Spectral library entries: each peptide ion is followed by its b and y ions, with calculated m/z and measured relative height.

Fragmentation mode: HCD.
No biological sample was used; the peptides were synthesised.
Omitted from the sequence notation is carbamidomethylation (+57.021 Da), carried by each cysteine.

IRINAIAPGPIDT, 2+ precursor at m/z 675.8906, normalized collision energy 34
120.066(3) y1
235.092(6) y2
270.192(3) b2
376.742(3) b7(2+)
445.229(13) y4
453.780(1) b9(2+)
497.319(2) b4
502.251(4) y5
568.357(12) b5
599.304(40) y6
670.341(10) y7
681.441(36) b6
752.478(100) b7
849.531(2) b8
906.552(37) b9
1116.689(5) b11
1231.716(1) b12

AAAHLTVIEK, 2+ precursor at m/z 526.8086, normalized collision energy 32
143.081(29) b2
147.113(63) y1
214.119(7) b3
276.155(36) y2
351.178(34) b4
389.239(21) y3
420.253(100) y7(2+)
455.771(55) y8(2+)
464.262(30) b5
488.308(8) y4
491.290(29) y9(2+)
565.309(24) b6
589.356(40) y5
664.378(43) b7
702.440(61) y6
777.462(26) b8
839.499(24) y7
906.504(13) b9
910.536(14) y8
981.573(1) y9

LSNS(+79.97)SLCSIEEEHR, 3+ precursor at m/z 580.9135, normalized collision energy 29
156.593(3) y2(2+)
175.119(14) y1
201.123(24) b2
312.178(20) y2
350.156(8) y5(2+)
406.698(4) y6(2+)
441.220(17) y3
450.215(5) y7(2+)
530.230(20) y8(2+)
569.197(4) b5
570.263(39) y4
586.772(11) y9(2+)
630.288(11) y10(2+)
682.281(11) b6
699.306(100) y5
713.787(10) y11(2+)
770.809(12) y12(2+)
812.390(23) y6
814.325(37) y13(2+)
899.422(39) y7
929.343(3) b8
1059.452(28) y8
1172.536(4) y9
1259.568(4) y10

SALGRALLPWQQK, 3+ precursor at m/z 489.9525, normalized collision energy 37
147.113(16) y1
159.076(33) b2
272.160(1) b3
275.171(21) y2
278.664(3) b6(2+)
343.685(37) y5(2+)
403.230(19) y3
440.274(1) b9(2+)
485.283(20) b5
556.320(46) b6
589.309(44) y4
598.849(6) y10(2+)
655.391(13) y11(2+)
669.404(100) b7
686.362(86) y5
782.488(30) b8
799.446(4) y6

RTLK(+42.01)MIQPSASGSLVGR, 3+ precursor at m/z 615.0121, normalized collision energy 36
175.119(10) y1
232.140(3) y2
271.176(26) b4(2+)
331.209(6) y3
336.697(2) b5(2+)
371.240(7) b3
444.293(3) y4
465.754(11) y10(2+)
531.325(6) y5
541.346(43) b4
588.346(17) y6
672.386(68) b5
675.378(32) y7
746.416(25) y8
785.470(32) b6
833.448(26) y9
913.529(37) b7
930.500(100) y10
1058.559(2) y11

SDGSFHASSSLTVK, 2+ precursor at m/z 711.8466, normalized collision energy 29
147.113(80) y1
203.066(12) b2
246.181(38) y2
260.088(14) b3
347.229(28) y3
465.256(49) y9(2+)
538.790(25) y10(2+)
547.345(10) y5
589.260(12) b12(2+)
610.817(92) y12(2+)
631.247(41) b6
634.377(10) y6
668.331(10) y13(2+)
702.284(30) b7
721.409(43) y7
792.446(100) y8
929.505(65) y9
963.380(22) b10
1177.512(32) b12
1276.580(18) b13

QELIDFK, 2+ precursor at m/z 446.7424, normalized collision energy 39
147.113(67) y1
258.108(6) b2
294.181(100) y2
371.193(4) b3
409.208(33) y3
522.292(14) y4
635.376(7) y5

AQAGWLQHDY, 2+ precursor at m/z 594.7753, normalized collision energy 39
136.074(7) immonium Y
182.081(6) y1
200.103(100) b2
271.140(12) b3
297.108(7) y2
328.162(2) b4
434.167(91) y3
459.709(3) y7(2+)
495.227(2) y8(2+)
562.226(9) y4
675.310(12) y5
861.389(3) y6
918.410(5) y7
989.448(7) y8